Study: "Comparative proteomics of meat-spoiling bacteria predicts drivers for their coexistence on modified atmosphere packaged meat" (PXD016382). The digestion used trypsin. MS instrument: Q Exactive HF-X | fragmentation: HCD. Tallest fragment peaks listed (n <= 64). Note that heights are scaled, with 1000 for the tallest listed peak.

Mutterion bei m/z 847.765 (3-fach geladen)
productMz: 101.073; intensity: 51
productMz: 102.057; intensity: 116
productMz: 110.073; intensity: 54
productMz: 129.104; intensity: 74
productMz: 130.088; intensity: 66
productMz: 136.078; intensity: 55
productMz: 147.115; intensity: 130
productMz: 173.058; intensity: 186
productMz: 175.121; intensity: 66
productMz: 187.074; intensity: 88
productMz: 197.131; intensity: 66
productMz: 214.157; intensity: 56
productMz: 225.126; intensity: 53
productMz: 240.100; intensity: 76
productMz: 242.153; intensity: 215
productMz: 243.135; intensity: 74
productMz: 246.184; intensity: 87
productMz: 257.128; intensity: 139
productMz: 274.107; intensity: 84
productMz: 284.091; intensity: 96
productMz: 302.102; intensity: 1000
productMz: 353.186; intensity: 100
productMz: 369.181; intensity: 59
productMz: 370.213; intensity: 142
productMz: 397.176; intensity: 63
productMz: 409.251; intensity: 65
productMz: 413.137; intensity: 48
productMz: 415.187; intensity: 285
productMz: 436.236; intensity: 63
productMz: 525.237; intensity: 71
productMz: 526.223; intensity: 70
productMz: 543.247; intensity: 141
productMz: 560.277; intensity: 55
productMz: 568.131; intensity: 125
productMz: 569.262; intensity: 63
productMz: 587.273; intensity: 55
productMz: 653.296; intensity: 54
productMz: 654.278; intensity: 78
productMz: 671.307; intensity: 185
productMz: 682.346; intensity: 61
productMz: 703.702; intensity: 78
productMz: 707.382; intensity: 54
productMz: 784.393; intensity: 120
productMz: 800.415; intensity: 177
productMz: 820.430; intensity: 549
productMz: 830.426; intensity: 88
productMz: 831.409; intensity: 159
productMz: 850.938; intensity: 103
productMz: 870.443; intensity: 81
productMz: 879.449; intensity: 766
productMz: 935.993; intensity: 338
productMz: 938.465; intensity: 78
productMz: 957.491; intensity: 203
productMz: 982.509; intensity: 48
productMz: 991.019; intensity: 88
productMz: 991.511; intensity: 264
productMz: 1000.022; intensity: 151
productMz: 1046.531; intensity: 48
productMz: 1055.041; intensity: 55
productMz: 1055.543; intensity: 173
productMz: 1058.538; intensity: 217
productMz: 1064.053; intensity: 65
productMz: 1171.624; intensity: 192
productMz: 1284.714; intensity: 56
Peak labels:
mz,ion
101.073,Q immonium
102.057,E immonium
110.073,H immonium
129.104,y1-H2O
130.088,y1-NH3
136.078,Y immonium
147.115,y1
173.058,b2
187.074,int GE
214.157,int LQ-CO
225.126,int EL-H2O
242.153,int LQ
243.135,int EL
246.184,y2
257.128,int QQ
274.107,a3
284.091,b3-H2O
302.102,b3
353.186,y6-H2O++
370.213,int LQQ
397.176,b4-H2O
409.251,y3
415.187,b4
525.237,b5-H2O
526.223,b5-NH3
543.247,b5
653.296,b6-H2O
654.278,b6-NH3
671.307,b6
707.382,y12++
784.393,b7
800.415,y14++
820.430,y7
850.938,y15++
870.443,y16-H2O++
879.449,y16++
935.993,y17++
957.491,y8
991.019,y18-H2O++
991.511,y18-NH3++
1000.022,y18++
1055.041,y19-H2O++
1055.543,y19-NH3++
1058.538,y9
1064.053,y19++
1171.624,y10
1284.714,y11
Peptide: DGELQQIGTGEEILTHPANEYVK
How sure: very strong
Calculated monoisotopic mass: 2540.2395 Da
Share of listed intensity explained: 86%
Bond coverage: 17 of 22